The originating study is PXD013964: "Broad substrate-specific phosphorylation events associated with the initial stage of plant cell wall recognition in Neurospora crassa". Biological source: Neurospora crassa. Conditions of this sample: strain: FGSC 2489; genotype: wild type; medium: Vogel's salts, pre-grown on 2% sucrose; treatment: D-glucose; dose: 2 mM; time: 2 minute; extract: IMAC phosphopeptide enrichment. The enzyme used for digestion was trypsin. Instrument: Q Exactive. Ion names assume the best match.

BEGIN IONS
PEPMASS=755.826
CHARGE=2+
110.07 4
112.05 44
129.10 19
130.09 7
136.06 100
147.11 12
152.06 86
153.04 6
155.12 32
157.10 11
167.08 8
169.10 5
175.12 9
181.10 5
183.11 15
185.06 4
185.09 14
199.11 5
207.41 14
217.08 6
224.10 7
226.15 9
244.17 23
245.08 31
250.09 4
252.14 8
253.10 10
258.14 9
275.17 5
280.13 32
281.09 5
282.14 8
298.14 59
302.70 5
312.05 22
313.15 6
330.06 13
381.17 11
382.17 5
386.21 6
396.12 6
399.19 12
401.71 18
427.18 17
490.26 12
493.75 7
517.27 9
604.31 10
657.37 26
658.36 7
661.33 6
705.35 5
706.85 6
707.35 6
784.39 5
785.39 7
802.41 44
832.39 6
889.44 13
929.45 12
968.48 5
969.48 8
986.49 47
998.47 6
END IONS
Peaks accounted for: 147.11 y1, 275.17 y2, 490.26 y4, 604.31 y5, 705.35 y6, 802.41 y7, 401.71 y7^2, 889.44 y8, 986.49 y9, 493.75 y9^2, 281.09 b2, 396.12 b3, 129.10 y1-H2O, 130.09 y1-NH3, 258.14 y2-NH3, 386.21 y3-NH3, 968.48 y9-H2O, 183.11 b2-H3PO4, 298.14 b3-H3PO4, 427.18 b4-H3PO4, 253.10 a2, 282.14 internal PSP, 313.15 internal PTN
Candidate: S(ph)IDEPSPTNSQQK - 99%
PTMs: phosphorylation on S1 | Theoretical neutral mass: 1509.6348 Da | Share of listed intensity explained: 35% | Bond coverage: 10 of 12 | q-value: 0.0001 | Protein match: histidine kinase (nik-2, V5IR18) | Protein positions: 1050-1062 | Protein's organism: Neurospora crassa